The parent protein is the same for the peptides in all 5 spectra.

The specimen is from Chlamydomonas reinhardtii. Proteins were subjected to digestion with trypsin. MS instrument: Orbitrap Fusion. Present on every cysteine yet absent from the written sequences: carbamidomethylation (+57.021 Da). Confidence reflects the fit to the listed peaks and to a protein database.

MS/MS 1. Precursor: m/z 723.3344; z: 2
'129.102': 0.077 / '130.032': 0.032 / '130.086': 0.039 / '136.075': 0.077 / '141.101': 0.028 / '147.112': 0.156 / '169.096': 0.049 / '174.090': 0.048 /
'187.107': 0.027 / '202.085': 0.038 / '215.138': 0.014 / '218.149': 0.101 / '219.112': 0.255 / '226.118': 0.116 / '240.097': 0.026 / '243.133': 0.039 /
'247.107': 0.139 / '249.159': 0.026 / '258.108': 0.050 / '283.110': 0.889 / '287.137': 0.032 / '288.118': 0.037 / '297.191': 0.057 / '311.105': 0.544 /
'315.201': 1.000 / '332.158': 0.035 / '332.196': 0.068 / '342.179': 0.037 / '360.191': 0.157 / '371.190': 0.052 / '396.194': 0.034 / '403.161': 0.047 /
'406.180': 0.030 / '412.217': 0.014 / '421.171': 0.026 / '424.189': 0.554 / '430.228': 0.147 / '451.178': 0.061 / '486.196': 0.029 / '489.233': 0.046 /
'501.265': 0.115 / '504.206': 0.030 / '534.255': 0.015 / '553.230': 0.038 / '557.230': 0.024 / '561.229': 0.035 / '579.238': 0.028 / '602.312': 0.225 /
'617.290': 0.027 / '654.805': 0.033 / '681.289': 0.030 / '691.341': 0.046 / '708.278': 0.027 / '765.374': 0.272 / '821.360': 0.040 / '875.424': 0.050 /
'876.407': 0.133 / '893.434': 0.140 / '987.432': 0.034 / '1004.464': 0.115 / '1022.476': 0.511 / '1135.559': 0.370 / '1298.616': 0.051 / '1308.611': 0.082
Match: M(ox)YIEQYTADPAK 0.99
Fragment ions: y1-18 (129.102), y1-17 (130.086), Imm-Y (136.075), PA-28 internal (141.101), y1 (147.112), PA internal (169.096), IE-28 internal (215.138), y2 (218.149), EQ-18 internal (240.097), IE internal (243.133), b2-64 (247.107), EQ internal (258.108), a2 (283.110), TAD internal (288.118), y3-18 (297.191), b2 (311.105), y3 (315.201), b3-64 (360.191), IEQ internal (371.190), a3 (396.194), EQY-18 internal (403.161), b3-18 (406.180), y4-18 (412.217), EQY internal (421.171), b3 (424.189), y4 (430.228), YTAD internal (451.178), b4-64 (489.233), y5 (501.265), YIEQ internal (534.255), b4 (553.230), y6 (602.312), b5-64 (617.290), b5 (681.289), y7 (765.374), y8-18 (875.424), y8-17 (876.407), y8 (893.434), y9-18 (1004.464), y9 (1022.476), y10 (1135.559), y11 (1298.616)

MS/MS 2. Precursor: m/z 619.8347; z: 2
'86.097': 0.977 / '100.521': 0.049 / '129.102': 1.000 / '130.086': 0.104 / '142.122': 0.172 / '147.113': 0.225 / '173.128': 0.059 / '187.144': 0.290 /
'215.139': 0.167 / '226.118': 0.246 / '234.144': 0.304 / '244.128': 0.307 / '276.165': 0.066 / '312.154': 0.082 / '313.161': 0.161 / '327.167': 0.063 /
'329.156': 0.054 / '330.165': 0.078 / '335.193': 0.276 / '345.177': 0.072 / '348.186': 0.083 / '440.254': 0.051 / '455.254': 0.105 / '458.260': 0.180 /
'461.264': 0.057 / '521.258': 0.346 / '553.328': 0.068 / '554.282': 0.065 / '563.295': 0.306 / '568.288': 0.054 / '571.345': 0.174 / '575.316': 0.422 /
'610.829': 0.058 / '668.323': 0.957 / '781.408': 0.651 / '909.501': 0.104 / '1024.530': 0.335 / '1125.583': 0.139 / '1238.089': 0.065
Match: ITDKIFGETSK 0.99
Fragment ions: Imm-L/I (86.097), y1-18 (129.102), y1-17 (130.086), y1 (147.113), a2 (187.144), b2 (215.139), y2 (234.144), DK internal (244.128), b3-18 (312.154), TDK-18 internal (327.167), b3 (330.165), y3 (335.193), TDK internal (345.177), b4-18 (440.254), y8^2+ (455.254), b4 (458.260), y5 (521.258), b5-18 (553.328), y10-18^2+ (554.282), y10^2+ (563.295), b5 (571.345), prec-18^2+ (610.829), y6 (668.323), y7 (781.408), y8 (909.501), y9 (1024.530), y10 (1125.583)

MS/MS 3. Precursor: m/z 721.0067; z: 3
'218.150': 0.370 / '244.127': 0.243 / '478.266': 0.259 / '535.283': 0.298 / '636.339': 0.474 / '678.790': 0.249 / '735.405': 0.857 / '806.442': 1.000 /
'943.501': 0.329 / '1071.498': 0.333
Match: KDFTM(ox)VFDAM(ox)HAVTGPYAK 0.99
Fragment ions: y2 (218.150), b2 (244.127), y4 (478.266), y5 (535.283), y6 (636.339), y7 (735.405), y8 (806.442), y9 (943.501)

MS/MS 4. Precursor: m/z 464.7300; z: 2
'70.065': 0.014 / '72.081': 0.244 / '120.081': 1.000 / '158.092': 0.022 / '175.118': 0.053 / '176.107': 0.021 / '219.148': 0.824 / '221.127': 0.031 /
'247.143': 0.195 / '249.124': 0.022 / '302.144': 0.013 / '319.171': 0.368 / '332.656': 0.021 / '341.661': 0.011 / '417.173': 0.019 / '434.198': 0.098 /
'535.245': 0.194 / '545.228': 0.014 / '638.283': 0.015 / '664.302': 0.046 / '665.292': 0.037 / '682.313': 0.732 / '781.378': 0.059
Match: FVFTDGSR 0.99
Fragment ions: Imm-V (72.081), Imm-F (120.081), y1-17 (158.092), y1 (175.118), a2 (219.148), FT-28 internal (221.127), b2 (247.143), FT internal (249.124), y3-17 (302.144), y3 (319.171), y6-18^2+ (332.656), y6^2+ (341.661), y4-17 (417.173), y4 (434.198), y5 (535.245), y6-18 (664.302), y6-17 (665.292), y6 (682.313), y7 (781.378)

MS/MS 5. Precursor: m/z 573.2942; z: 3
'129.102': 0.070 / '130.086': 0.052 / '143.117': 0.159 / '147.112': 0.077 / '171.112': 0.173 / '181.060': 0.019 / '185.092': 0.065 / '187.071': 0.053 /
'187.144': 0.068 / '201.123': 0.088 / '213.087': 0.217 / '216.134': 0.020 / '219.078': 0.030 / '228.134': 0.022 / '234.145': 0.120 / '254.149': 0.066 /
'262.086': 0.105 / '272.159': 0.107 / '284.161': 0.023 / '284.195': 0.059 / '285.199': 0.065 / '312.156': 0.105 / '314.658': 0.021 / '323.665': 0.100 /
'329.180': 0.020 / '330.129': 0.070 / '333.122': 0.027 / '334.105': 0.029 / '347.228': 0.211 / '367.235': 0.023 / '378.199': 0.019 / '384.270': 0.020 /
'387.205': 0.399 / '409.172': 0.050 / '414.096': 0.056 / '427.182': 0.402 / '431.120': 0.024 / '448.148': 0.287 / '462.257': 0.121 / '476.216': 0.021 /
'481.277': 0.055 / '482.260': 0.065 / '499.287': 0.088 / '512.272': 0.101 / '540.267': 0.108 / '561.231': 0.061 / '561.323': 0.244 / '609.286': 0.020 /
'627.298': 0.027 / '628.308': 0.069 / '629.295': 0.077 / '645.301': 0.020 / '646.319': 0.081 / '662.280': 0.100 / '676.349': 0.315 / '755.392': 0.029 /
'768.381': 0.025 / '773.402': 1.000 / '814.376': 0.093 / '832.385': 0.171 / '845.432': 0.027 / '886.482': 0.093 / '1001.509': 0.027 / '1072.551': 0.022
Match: VATLNM(ox)ADIPDVDLSK 0.99
Fragment ions: y1-18 (129.102), y1-17 (130.086), a2 (143.117), y1 (147.112), b2 (171.112), PD-28 internal (185.092), AD internal (187.071), LS internal (201.123), PD internal (213.087), y2-18 (216.134), M(ox)A internal (219.078), LN internal (228.134), y2 (234.145), b3-18 (254.149), NM(ox) internal (262.086), b3 (272.159), PDV internal (312.156), TLN internal (329.180), DVD internal (330.129), NM(ox)A internal (333.122), M(ox)AD internal (334.105), y3 (347.228), b4-18 (367.235), y7-18^2+ (378.199), y7^2+ (387.205), PDVD internal (427.182), NM(ox)AD internal (448.148), y4 (462.257), TLNM(ox) internal (476.216), b5-18 (481.277), b5-17 (482.260), b5 (499.287), y15^3+ (540.267), y5 (561.323), PDVDLS internal (627.298), b6-18 (628.308), b6-17 (629.295), b6 (646.319), y6 (676.349), y7-18 (755.392), y7 (773.402), b8-18 (814.376), b8 (832.385), y8 (886.482), y9 (1001.509), y10 (1072.551)

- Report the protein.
  phosphoglucomutase (alpha-D-glucose-1,6-bisphosphate-dependent) (CHLRE_06g278210v5, A8J8Z1).

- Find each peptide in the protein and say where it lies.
  ITDKIFGETSK (184-194), VATLNMADIPDVDLSK (195-210), KDFTMVFDAMHAVTGPYAK (250-268), FVFTDGSR (530-537), MYIEQYTADPAK (554-565).

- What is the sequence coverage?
  11%, that is 66 of 600 residues.